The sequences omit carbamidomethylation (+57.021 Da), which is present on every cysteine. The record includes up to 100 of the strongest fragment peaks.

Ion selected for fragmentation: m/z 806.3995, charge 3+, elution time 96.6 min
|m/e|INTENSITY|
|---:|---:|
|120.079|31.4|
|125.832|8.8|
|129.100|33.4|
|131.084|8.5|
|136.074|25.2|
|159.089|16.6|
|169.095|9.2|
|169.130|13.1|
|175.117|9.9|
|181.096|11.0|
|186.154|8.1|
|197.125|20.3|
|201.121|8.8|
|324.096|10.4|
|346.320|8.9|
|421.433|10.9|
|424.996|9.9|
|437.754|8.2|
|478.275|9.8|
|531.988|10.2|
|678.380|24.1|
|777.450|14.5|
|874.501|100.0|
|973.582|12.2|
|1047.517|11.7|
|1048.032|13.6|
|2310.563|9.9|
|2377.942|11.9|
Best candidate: LGMMSFFEEDGTVVPVTVVGFR
Confidence in the match: 0.60
Next best: nothing close
Ion assignments: 874.501 (y8) | 120.079 (F immonium) | 678.380 (y6) | 777.450 (y7) | 973.582 (y9) | 175.117 (y1) | 478.275 (y4) | 437.754 (y8(2+))

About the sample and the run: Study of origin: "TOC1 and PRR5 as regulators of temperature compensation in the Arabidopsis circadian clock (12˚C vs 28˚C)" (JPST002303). The sample comes from Arabidopsis thaliana. For digestion, trypsin was used. Fragmentation was carried out by HCD, with Orbitrap Exploris 480 as the instrument.